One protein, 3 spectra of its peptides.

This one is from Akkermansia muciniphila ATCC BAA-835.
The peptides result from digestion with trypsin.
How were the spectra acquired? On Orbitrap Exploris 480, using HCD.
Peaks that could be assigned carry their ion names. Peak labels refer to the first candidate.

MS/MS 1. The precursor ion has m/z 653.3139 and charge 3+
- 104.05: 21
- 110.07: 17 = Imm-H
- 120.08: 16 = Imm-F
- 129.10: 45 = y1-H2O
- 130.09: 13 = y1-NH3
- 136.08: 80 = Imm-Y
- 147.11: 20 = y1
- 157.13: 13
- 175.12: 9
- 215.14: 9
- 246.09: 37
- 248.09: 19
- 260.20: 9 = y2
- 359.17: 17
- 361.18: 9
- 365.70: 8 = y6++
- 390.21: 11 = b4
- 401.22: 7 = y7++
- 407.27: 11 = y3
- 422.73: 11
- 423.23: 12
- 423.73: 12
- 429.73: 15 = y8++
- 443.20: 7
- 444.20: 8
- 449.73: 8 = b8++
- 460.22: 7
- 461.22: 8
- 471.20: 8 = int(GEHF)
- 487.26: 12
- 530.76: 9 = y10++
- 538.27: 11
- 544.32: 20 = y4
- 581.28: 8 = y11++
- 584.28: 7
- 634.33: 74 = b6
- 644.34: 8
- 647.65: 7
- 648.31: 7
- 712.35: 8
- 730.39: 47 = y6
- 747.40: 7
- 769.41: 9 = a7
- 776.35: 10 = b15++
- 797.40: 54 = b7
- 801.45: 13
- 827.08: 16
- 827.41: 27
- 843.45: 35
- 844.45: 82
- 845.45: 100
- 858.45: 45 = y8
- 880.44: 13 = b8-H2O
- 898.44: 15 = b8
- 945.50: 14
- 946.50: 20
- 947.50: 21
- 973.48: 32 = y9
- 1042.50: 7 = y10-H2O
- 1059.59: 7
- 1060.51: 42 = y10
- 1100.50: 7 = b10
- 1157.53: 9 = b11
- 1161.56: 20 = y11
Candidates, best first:
- KGFGPFYTSDGAGEHFLK, probability 90%

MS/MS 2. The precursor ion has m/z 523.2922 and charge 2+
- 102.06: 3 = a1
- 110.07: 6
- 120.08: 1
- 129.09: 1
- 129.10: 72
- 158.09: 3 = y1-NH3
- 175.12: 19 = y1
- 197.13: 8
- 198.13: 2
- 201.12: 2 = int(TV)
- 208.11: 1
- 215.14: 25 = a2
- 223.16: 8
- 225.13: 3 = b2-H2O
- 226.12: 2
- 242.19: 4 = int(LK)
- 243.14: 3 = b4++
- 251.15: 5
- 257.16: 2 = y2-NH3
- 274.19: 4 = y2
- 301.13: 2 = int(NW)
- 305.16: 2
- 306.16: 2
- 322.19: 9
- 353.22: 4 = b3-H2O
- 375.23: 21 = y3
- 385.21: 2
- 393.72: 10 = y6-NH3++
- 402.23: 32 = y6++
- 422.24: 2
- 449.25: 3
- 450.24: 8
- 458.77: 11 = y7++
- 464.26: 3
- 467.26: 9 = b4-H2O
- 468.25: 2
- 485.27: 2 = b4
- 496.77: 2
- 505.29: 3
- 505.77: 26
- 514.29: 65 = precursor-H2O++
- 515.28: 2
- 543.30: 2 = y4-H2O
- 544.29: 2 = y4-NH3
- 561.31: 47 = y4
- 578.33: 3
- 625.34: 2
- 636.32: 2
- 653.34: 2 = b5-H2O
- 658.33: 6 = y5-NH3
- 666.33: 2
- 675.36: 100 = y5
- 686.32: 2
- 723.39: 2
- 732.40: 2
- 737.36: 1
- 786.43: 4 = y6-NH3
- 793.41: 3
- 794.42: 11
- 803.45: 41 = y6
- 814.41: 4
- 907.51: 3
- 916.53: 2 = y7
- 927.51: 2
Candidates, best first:
- ELKNWTVR, probability 99%

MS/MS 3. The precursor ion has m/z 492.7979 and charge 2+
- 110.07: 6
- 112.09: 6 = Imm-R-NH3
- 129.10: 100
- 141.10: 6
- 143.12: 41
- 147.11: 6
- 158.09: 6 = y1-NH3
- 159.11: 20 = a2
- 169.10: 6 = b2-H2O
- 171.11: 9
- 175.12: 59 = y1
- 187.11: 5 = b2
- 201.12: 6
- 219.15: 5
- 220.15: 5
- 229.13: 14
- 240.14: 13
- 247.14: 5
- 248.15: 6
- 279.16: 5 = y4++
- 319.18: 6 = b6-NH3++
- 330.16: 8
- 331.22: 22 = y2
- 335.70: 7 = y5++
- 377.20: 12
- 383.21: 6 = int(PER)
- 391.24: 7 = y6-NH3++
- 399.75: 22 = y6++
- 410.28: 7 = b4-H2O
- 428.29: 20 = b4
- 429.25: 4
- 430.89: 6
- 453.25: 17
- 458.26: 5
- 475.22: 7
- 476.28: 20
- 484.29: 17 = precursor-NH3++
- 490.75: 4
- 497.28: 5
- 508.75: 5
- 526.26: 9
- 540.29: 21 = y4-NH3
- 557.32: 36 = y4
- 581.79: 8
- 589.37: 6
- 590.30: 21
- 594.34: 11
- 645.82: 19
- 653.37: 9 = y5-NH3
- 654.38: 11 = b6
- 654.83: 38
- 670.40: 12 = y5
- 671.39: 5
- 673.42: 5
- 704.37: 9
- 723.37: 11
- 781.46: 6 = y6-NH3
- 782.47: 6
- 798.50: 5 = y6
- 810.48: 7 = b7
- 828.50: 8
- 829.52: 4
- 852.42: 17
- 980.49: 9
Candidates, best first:
- SVKLPERR, probability 90%

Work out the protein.
Beta-galactosidase (Amuc_0771, B2UQ71).

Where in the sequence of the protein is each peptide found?
KGFGPFYTSDGAGEHFLK (226-243), SVKLPERR (472-479), ELKNWTVR (517-524).

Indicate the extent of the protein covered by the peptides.
That is 34 of 643 residues, so 5%.